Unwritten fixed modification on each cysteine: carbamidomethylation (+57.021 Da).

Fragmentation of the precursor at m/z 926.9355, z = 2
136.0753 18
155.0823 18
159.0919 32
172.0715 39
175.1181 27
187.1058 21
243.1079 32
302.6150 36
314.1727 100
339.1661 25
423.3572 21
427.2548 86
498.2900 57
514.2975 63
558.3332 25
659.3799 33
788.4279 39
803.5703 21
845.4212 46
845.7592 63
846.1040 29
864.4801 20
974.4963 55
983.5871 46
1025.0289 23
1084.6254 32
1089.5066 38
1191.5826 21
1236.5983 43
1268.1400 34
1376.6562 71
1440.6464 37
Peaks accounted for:
159.0919 → immonium W
175.1181 → y1
243.1079 → b3
558.3332 → y5
659.3799 → y6
788.4279 → y7
974.4963 → y8
1236.5983 → y10
1376.6562 → y12-CH4SO
1440.6464 → y12
Plausible peptides:
1. GQGGIGM[Oxidation]FDWETGNLVR - near certain, 99%
Mods: oxidation on M7 | Theoretical neutral mass: 1851.8574 Da | Share of listed intensity explained: 31% | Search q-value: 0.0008 | Taxon: Aspergillus brasiliensis | Observed mass: 1851.856 Da

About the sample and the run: The sample comes from Aspergillus brasiliensis CBS 101740. Recorded for this sample: strain: CBS 101740; material: conidia; treatment: untreated control; dose: 0 J/cm2. Cleaved with trypsin. Instrument of acquisition: Q Exactive HF.